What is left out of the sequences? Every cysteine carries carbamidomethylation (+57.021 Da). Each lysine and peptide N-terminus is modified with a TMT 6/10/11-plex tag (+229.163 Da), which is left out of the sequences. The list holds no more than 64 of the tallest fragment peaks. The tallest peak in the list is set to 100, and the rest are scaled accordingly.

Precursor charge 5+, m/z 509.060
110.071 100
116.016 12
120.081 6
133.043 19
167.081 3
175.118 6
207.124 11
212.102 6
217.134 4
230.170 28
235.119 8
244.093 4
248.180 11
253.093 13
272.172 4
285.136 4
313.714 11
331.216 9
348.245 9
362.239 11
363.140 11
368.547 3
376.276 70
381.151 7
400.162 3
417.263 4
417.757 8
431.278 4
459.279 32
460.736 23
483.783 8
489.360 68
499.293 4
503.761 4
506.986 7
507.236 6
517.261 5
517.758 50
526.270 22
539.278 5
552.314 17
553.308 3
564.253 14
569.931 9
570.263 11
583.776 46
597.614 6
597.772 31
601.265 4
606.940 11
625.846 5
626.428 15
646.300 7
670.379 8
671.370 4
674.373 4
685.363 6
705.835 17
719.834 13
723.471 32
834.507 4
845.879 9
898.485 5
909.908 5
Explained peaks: 110.071 -> H immonium | 376.276 -> y1 | 489.360 -> y2 | 459.279 -> b2 | 723.471 -> y4 | 230.170 -> cleaved tag | 133.043 -> C(cam) immonium | 552.314 -> y7^2 | 626.428 -> y3 | 253.093 -> HD internal | 207.124 -> PH-28 internal | 313.714 -> y3^2 | 362.239 -> y4^2 | 331.216 -> b1 | 845.879 -> b12^2 | 417.757 -> y5-17^2 | 235.119 -> PH internal | 670.379 -> b4 | 483.783 -> y6^2 | 381.151 -> HDQ internal | 120.081 -> F immonium | 212.102 -> PN internal | 909.908 -> b13^2 | 625.846 -> y8^2 | 834.507 -> y5-17 | 244.093 -> DQ internal | 674.373 -> y9^2 | 431.278 -> a2 | 285.136 -> FH internal | 400.162 -> FHD internal | 368.547 -> y7^3
Proposed sequence: TQPNLDNCPFHDQPHLK, carrying a sodium ion in place of a proton (+21.982 Da) at an undetermined site
Confidence in the match: 90%
Protein match: Cystatin-C (CST3, P01034) | Residues: 102-118

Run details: Taxon: Homo sapiens. Proteins were cut into peptides with trypsin. Tandem mass spectra were obtained on Orbitrap Exploris 480 by means of HCD fragmentation.